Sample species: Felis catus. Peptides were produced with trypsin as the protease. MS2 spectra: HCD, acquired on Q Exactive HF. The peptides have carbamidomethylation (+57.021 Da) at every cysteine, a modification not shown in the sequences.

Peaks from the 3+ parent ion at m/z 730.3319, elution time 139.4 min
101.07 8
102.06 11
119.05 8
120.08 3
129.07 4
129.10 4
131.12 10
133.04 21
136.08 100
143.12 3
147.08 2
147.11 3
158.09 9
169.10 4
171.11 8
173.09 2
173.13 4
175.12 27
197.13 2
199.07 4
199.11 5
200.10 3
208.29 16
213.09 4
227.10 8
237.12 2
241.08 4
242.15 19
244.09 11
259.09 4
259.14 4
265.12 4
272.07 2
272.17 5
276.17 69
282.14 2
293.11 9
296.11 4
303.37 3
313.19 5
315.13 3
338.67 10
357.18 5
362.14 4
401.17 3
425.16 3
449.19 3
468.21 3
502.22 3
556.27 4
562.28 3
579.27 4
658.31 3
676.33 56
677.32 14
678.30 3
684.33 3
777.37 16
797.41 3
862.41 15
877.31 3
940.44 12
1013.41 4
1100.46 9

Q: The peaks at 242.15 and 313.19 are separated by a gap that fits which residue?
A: For a gap of 71.04, the match is alanine (A), with residue mass 71.04.

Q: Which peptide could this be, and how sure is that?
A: LQAQDAGIYECYTPSTDTR, 0.99

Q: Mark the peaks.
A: [(175.12, "y1"), (276.17, "y2"), (579.27, "y5"), (676.33, "y6"), (338.67, "y6++"), (777.37, "y7"), (940.44, "y8"), (1100.46, "y9"), (242.15, "b2"), (313.19, "b3"), (556.27, "b5"), (684.33, "b7"), (797.41, "b8"), (158.09, "y1-NH3"), (259.14, "y2-NH3"), (658.31, "y6-H2O"), (129.07, "AG internal"), (143.12, "GI-CO internal"), (171.11, "GI internal"), (199.11, "TP internal"), (200.10, "QA internal"), (237.12, "YT-CO internal"), (244.09, "QD internal"), (265.12, "YT internal"), (293.11, "YE internal"), (315.13, "AQD internal"), (357.18, "DAGI internal"), (401.17, "PSTD internal"), (502.22, "PSTDT internal"), (101.07, "immonium Q"), (102.06, "immonium E"), (133.04, "immonium C(cam)"), (136.08, "immonium Y")]

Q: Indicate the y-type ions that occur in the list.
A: y1, y2, y5, y6, y7, y8 and y9.

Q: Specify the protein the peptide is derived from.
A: Ig-like domain-containing protein (IGSF8, A0ABI7WWK5), residues 134 to 152.